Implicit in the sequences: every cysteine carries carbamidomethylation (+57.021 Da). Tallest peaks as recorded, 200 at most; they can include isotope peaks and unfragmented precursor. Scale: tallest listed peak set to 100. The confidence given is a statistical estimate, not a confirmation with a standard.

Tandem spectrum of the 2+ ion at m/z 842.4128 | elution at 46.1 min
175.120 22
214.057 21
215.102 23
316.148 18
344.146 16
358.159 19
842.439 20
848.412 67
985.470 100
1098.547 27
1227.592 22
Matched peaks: {"175.120": "y1 +R", "848.412": "y8", "985.470": "y9 +H", "1098.547": "y10 +L", "1227.592": "y11 +E", "215.102": "b2 +VD", "344.146": "b3 +E", "316.148": "a3", "358.159": "internal-DEL"}
Suggested sequence: VDELELHDELGATSR (confidence 0.99)
Modified residues: none
Elemental formula: C70H114N20O28
Precursor mass error: -0.1 ppm
Matched intensity: 89%

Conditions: Sample: Microbacterium sp. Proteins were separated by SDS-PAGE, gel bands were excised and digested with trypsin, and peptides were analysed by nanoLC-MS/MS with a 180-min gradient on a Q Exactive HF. Sample conditions: strain: HG3. Digestion: trypsin. Spectrometer: Q Exactive HF.